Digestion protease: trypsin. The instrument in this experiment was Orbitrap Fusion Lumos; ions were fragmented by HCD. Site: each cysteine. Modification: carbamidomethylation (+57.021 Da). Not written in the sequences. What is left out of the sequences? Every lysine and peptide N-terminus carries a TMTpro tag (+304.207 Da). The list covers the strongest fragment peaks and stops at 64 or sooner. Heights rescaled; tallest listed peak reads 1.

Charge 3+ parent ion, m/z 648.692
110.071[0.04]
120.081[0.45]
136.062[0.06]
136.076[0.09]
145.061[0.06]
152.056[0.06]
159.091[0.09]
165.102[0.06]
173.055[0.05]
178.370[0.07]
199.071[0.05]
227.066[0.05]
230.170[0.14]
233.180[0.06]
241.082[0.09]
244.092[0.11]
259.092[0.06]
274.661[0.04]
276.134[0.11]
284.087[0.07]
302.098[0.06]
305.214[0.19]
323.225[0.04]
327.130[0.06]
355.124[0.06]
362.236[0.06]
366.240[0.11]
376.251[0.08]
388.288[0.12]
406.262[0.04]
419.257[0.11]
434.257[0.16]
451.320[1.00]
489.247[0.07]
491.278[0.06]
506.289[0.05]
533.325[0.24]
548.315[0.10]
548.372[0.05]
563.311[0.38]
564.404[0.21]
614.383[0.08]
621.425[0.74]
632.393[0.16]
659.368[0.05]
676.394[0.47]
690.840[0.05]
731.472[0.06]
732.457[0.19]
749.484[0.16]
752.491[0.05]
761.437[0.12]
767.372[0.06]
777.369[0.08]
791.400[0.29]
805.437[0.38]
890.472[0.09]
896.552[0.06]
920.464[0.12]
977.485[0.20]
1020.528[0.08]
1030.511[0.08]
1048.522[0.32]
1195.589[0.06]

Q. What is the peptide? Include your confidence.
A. NSGIEN[+0.9840]GAFQGLK (high)

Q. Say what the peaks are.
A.
y1	451.320
y3	621.425
b4	676.394
imm(F)	120.081
b5	805.437
b3	563.311
b8	1048.522
y2	564.404
b7	977.485
whole tag	305.214
y4-NH3	732.457
y4	749.484
b6	920.464
internal FQ	276.134
internal N[+0.9840]GA	244.092
b1	419.257
b8-H2O	1030.511
a8	1020.528
internal EN[+0.9840]G-H2O	284.087
internal EN[+0.9840]G	302.098
internal SG	145.061
b9	1195.589
y5	896.552
y4-H2O	731.472
internal N[+0.9840]G	173.055
b2	506.289
b4-NH3	659.368

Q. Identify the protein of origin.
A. Decorin (Dcn, P28654), residues 183 to 195.